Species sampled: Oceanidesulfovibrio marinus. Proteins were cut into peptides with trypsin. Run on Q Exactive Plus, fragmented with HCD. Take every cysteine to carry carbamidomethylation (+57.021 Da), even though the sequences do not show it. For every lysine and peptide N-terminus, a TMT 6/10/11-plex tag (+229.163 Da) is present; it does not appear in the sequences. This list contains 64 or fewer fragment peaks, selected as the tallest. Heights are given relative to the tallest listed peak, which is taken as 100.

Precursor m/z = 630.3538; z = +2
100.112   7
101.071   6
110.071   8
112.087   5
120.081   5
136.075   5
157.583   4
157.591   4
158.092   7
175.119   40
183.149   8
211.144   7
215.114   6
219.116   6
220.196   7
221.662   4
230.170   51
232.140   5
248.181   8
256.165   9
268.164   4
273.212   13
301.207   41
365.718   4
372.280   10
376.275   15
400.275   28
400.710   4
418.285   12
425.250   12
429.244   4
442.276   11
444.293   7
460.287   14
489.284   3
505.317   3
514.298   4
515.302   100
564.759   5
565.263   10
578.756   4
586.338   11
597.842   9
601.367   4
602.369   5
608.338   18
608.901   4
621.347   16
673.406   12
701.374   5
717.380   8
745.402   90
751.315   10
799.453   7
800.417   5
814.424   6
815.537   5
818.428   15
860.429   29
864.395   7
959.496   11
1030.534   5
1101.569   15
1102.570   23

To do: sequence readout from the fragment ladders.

The neutral mass is 1258.693 Da for the 2+ precursor at m/z 630.3538.

The y-ion series, read from the C-terminus, with a start of 19.018 (water plus a proton):
y1 175.119: +156.101 = R
y2 232.140: +57.021 = G
y4 442.276: +210.136 = possibly L/I + P
y(n) 745.402: +303.126 = possibly M(+15.99) + R
y(n) 860.429: +115.027 = D
y(n) 959.496: +99.067 = V
Spacing between the final y ion and MH+: 300.20 = A with the terminal +229.16

For the b series, read from the N-terminus and start from a proton (1.007):
b1 301.207: +300.200 = A with the terminal +229.16
b2 400.275: +99.068 = V
b3 515.302: +115.027 = D
b4 586.338: +71.036 = A
b5 717.380: +131.042 = M
b6 818.428: +101.048 = T

These steps get as far as AVDAMT<210.136>GR, leaving the gaps open.

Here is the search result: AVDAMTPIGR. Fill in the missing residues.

- PI: calculated 210.137, observed 210.136
The peptide's calculated mass is 1258.691 Da.

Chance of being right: 0.99
Assigned peaks: 515.30 = b3; 745.40 = y7; 230.17 = intact tag; 301.21 = b1; 175.12 = y1; 860.43 = y8; 400.28 = b2; 621.35 = prec-H2O++; 818.43 = b6; 273.21 = a1; 425.25 = y4-NH3; 959.50 = y9; 442.28 = y4; 586.34 = b4; 372.28 = a2; 717.38 = b5; 183.15 = int PI-CO; 158.09 = y1-NH3; 211.14 = int PI; 215.11 = y2-NH3; 232.14 = y2; 112.09 = imm R-NH3; 800.42 = b6-H2O; 268.16 = int PIG